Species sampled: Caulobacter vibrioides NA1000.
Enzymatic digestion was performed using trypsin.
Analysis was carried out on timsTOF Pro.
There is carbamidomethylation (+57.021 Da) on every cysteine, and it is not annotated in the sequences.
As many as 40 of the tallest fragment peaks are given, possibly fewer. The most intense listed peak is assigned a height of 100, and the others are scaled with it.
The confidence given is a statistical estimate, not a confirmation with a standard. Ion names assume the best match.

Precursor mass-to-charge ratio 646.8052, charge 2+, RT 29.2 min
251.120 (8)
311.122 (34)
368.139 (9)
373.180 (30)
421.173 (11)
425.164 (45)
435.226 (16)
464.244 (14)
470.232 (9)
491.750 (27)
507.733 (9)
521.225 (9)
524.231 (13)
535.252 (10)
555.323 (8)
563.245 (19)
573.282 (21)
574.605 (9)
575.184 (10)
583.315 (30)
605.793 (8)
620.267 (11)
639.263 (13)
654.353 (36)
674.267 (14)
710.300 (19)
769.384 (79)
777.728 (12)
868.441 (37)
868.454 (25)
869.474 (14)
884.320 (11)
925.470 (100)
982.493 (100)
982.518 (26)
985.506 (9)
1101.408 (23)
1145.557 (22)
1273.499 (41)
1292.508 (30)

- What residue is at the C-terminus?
  The residue is glutamate (E).

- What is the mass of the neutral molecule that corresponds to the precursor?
  1291.596 Da, the result of (m/z minus 1.00728) times 2.

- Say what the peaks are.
  y2 +YE	311.122
y3 +G	368.139
y4 +G	425.164
y5 +V	524.231
y6 +D	639.263
y7 +A	710.300
b3 +RTD	373.180
b4 +P	470.232
b5 +L	583.315
b6 +A	654.353
b7 +D	769.384
b8 +V	868.454
b9 +G	925.470
b10 +G	982.493
b10^2	491.750
b11 +Y	1145.557
b11^2	573.282
a5	555.323

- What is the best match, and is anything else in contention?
  - RTDPLADVGGYE (firm)

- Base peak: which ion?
  Assignment for m/z 925.470: b9, i.e. the first 9 residues (RTDPLADVG), charge 1+.

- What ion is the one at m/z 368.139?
  At m/z 368.139: y3, corresponding to the last 3 residues (GYE), charge 1+.